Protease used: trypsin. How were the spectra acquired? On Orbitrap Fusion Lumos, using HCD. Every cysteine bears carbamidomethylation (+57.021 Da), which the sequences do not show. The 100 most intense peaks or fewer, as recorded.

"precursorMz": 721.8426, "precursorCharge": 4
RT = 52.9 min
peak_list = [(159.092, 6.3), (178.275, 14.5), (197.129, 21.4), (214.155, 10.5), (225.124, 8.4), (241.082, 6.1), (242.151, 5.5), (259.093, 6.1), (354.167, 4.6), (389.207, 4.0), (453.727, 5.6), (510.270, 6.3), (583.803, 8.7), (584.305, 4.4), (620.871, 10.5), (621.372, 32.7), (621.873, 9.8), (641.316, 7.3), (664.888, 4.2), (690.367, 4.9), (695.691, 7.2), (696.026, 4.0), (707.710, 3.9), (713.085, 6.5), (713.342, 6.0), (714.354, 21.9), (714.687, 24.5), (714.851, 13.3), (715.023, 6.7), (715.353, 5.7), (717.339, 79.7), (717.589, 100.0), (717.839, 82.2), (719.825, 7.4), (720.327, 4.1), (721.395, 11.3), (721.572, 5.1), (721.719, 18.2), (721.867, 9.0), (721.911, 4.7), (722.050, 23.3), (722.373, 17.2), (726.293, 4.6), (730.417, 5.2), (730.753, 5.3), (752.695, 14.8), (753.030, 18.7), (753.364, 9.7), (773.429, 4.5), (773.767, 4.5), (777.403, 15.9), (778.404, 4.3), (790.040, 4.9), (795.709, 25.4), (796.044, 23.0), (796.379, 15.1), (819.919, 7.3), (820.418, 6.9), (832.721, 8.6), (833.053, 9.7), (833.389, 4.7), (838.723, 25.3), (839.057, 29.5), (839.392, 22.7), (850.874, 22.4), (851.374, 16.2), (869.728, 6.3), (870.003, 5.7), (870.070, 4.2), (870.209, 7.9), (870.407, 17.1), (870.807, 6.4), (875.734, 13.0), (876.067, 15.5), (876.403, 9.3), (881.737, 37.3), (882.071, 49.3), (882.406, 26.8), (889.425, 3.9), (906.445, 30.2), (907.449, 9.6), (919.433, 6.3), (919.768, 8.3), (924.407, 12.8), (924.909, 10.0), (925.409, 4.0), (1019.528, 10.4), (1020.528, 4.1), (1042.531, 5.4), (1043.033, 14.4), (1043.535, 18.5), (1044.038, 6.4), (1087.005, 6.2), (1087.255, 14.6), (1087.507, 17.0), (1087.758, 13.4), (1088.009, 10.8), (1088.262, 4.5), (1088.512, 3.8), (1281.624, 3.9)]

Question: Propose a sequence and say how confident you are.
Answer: QLEEEDGSRDSPLFDFIESCLRNK [very high]

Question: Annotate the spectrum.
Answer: 717.589 (parent-NH3^4), 717.839 (parent-NH3^4 13C), 717.339 (parent-H2O^4), 882.071 (y22^3 13C), 881.737 (y22^3), 906.445 (y7), 839.057 (y21^3 13C), 882.406 (y22^3 13C2), 795.709 (y20^3), 838.723 (y21^3), 714.687 (y18^3 13C), 796.044 (y20^3 13C), 839.392 (y21^3 13C2), 850.874 (b15-H2O^2), 714.354 (y18^3), 753.030 (y19^3 13C), 851.374 (b15-H2O^2 13C), 777.403 (y6), 796.379 (y20^3 13C2), 752.695 (y19^3), 924.407 (b16-H2O^2), 214.155 (a2), 1019.528 (y8), 924.909 (b16-H2O^2 13C), 753.364 (y19^3 13C2), 907.449 (y7 13C), 583.803 (y9^2), 225.124 (b2-NH3), 919.768 (y23^3 13C), 719.825 (b13-H2O^2), 819.919 (y13^2), 641.316 (y10^2), 820.418 (y13^2 13C), 715.023 (y18^3 13C2), 510.270 (y8^2), 919.433 (y23^3), 259.093 (int. EE), 241.082 (int. EE-H2O), 715.353 (y18^3 13C3), 453.727 (y7^2), 242.151 (b2), 690.367 (y5), 726.293 (b6-H2O), 354.167 (b3-NH3), 584.305 (y9^2 13C), 778.404 (y6 13C), 1020.528 (y8 13C), 720.327 (b13-H2O^2 13C), 389.207 (y6^2), 925.409 (b16-H2O^2 13C2), 889.425 (y7-NH3), 1281.624 (y10)

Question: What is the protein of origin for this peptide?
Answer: Coatomer subunit gamma-1 (COPG1, Q9Y678, Homo sapiens), residues 239 to 262; number of other genes with the same peptide: 1.